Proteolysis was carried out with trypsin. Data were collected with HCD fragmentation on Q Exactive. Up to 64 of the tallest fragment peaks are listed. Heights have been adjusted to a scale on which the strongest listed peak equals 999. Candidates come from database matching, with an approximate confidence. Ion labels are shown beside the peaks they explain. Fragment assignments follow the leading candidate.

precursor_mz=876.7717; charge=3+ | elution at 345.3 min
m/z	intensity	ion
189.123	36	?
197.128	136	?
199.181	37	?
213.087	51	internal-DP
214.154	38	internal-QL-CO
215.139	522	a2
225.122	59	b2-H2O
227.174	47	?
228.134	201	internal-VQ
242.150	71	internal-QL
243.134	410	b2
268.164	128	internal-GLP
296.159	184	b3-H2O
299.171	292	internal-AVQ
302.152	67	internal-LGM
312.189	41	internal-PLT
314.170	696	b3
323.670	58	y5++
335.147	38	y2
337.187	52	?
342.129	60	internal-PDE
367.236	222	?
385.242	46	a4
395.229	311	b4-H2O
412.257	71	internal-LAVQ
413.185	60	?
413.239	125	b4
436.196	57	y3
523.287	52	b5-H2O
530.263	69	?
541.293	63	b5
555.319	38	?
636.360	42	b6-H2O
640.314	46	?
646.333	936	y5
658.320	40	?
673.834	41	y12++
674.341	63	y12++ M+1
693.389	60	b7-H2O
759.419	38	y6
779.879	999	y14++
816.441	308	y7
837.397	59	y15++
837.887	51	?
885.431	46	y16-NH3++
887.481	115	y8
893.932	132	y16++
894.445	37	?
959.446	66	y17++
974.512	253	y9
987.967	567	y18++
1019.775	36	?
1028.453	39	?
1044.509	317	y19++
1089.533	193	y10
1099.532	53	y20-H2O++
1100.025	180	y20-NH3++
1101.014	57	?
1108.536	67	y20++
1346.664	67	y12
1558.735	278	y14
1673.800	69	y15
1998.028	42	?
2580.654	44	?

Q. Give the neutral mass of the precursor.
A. 2627.293 Da, i.e. (m/z − 1.00728) × 3.

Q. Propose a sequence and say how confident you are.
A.
* ELAVQLGMLDPDEKDSAGLPLTC[+57.0215]R | 99%

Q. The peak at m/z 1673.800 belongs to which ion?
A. The ion at m/z 1673.800 is y15, corresponding to the last 15 residues (DPDEKDSAGLPLTCR), charge 1+.

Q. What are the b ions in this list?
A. b2, b3, b4 and b5.

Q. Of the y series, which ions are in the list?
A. y2, y3, y5, y6, y7, y8, y9, y10, y12, y14, y15, y16, y17, y18, y19 and y20.